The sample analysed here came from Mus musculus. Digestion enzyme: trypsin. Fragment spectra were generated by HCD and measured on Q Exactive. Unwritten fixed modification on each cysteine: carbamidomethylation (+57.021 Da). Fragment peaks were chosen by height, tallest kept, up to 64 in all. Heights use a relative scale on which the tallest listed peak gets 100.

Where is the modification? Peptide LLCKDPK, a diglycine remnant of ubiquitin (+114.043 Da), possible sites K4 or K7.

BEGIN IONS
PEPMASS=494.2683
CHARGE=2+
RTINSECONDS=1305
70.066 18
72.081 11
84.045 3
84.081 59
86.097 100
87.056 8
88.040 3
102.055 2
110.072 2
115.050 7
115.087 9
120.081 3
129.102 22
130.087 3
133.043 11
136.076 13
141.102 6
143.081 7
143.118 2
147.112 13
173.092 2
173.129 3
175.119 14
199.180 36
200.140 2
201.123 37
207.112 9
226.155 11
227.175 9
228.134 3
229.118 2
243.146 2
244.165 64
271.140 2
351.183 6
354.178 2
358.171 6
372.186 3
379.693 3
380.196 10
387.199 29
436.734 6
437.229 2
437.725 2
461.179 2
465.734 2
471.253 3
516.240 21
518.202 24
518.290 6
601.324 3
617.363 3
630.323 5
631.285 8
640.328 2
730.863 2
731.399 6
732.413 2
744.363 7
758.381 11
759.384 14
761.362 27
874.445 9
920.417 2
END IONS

Ion evidence (y1 at 147.112, y2 at 244.165 and b5 at 744.363) fits K4, not K7. The modified site is K4, giving LLCK(gg)DPK.

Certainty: 99%
Identified fragments: 86.10 imm(L/I) | 244.17 y2 | 84.08 imm(K-17) | 199.18 a2 | 761.36 y5 | 518.20 int CK(gg)D | 129.10 y1-18 | 70.07 imm(P) | 147.11 y1 | 133.04 imm(C(cam)) | 226.16 y2-18 | 227.18 b2 | 874.45 y6 | 631.29 int LCK(gg)D | 744.36 b5 | 358.17 int K(gg)D | 130.09 y1-17 | 601.32 y4 | 88.04 imm(D) | 437.73 y6^2